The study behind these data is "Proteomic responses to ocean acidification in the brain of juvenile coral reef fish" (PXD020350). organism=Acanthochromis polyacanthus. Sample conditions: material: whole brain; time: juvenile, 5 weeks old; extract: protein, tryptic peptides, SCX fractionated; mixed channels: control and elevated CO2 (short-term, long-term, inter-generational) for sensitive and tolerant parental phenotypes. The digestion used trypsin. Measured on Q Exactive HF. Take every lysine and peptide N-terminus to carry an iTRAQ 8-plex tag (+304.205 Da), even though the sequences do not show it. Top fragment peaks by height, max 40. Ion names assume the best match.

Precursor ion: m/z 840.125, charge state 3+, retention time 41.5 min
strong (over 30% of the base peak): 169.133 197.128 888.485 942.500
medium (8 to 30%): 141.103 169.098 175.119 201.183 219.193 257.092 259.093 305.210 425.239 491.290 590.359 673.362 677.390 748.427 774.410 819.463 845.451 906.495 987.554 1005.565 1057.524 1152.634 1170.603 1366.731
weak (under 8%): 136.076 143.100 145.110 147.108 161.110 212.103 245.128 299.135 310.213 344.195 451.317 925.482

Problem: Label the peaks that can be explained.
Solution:
175.119  y1 +R
673.362  y6
774.410  y7 +T
845.451  y8 +A
942.500  y9 +P
1057.524  y10 +D
1170.603  y11 +L
1366.731  y13 +PV
491.290  b1 +W
590.359  b2 +V
677.390  b3 +S
748.427  b4 +A
819.463  b5 +A
906.495  b6 +S
1005.565  b7 +V
1152.634  b8 +F
888.485  b6-H2O
987.554  b7-H2O
141.103  internal PA-CO
169.098  internal PA
169.133  internal PV-CO
197.128  internal PV
245.128  internal FP
310.213  internal PVL
344.195  internal VFP
425.239  internal PVLD
305.210  tag ion

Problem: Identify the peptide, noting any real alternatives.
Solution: WVSAASVFPVLDPATGQEIAR (confidence 99%)

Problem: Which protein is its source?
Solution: Succinate-semialdehyde dehydrogenase (A0A3Q1EYE5), residues 24 to 44.

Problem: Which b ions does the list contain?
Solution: b1, b2, b3, b4, b5, b6, b7 and b8.